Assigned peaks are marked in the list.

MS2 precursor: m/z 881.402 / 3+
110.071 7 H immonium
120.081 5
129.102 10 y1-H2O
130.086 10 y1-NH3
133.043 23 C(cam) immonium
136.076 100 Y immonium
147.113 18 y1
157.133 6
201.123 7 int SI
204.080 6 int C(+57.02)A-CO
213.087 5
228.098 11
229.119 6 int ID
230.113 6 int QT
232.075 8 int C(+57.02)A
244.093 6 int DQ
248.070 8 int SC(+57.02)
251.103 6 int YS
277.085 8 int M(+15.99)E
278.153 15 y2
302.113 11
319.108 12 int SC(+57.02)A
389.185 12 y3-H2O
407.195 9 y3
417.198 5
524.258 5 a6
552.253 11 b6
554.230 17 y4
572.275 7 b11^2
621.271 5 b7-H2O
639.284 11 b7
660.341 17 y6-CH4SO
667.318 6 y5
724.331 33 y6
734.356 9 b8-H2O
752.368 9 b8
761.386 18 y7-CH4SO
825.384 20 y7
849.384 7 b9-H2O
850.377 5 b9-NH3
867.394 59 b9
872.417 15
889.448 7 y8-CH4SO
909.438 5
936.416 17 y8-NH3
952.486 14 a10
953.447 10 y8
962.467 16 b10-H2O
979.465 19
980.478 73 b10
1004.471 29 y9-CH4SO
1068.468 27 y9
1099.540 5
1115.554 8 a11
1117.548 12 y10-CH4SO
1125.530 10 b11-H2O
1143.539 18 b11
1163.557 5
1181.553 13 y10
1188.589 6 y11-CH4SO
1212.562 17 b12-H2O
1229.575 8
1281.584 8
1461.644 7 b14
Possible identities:
  AATNGHSIDIYSC(+57.02)ALDQTGLM(+15.99)EMK (0.99)
Mods: carbamidomethylation on C13 and oxidation on M21 | Formula: C109H176N30O40S3 | Calculated mass: 2641.1822 Da | Explained intensity: 88% | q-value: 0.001 | Neutral mass: 2641.184 Da | Order not fixed by the main ion series: A1-H6, S12-A14

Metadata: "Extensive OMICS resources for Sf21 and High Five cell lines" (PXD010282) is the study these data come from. Species listed for the study: Spodoptera frugiperda and Trichoplusia ni. Conditions of this sample: strain: Sf21; material: cells; extract: tryptic peptides, high pH reversed-phase prefractionated; method: MaxQuant Andromeda peak list, HCD FTMS. Enzymatic digestion was performed using trypsin. Multiply charged fragments may be listed at their singly charged m/z, since the data were charge-deconvoluted.